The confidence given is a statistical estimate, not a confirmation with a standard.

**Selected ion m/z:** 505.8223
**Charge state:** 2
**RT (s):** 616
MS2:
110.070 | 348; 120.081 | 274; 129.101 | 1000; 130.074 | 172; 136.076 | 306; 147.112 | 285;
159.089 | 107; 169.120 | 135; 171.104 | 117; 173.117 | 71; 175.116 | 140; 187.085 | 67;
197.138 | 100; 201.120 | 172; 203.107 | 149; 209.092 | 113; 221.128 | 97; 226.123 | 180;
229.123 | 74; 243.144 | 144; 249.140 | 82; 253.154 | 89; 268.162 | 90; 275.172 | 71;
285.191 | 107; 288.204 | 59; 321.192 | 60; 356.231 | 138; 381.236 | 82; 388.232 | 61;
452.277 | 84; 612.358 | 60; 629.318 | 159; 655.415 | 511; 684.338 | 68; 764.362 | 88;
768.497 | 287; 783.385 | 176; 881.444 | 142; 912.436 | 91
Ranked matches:
  NKLPVALAGK: fairly confident, 90%
PTMs: none
Formula: C46H83N13O12
Theoretical neutral mass: 1009.6284 Da
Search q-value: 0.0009
Stretches of unproven order: N1-K2, P4-L7, A8-G9
Peak labels: 129.101 [y1-H2O]; 147.112 [y1]; 243.144 [b2]; 268.162 [b5-NH3++]; 275.172 [y3]; 356.231 [b3]; 655.415 [y7]; 768.497 [y8]

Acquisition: Enzymatic digestion was performed using trypsin.